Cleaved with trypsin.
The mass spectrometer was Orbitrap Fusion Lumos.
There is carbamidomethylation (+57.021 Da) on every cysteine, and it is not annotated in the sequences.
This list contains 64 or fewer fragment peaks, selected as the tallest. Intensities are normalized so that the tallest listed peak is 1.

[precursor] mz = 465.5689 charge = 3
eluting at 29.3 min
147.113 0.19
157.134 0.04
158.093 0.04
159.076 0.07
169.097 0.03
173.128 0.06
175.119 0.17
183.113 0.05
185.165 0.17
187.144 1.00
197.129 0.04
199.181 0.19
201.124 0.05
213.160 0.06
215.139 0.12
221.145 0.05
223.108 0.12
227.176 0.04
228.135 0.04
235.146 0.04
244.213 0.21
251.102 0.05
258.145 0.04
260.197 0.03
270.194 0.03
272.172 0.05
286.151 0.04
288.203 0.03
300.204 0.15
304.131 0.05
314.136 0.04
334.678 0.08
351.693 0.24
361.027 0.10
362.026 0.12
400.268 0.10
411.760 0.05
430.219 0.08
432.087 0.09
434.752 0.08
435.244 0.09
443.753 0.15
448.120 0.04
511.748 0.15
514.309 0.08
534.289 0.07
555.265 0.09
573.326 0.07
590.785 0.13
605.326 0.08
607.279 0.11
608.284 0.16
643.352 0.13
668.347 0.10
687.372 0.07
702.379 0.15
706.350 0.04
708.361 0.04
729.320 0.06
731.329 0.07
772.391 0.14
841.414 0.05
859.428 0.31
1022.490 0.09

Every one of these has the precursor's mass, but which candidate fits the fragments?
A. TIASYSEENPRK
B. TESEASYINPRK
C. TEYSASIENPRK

TIASYSEENPRK, candidate A. Matching b and y ions: 12 for A, 3 for B and 4 for C.

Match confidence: 0.99
Marked peaks: y1 = 147.113, y3 = 400.268, y4 = 514.309, y5 = 643.352, y6 = 772.391, y7 = 859.428, y7++ = 430.219, y8 = 1022.490, y8++ = 511.748, y9++ = 555.265, y10++ = 590.785, b2 = 215.139, y7-H2O = 841.414, b2-H2O = 197.129, a2 = 187.144, int(AS) = 159.076, int(SY-CO) = 223.108, int(SY) = 251.102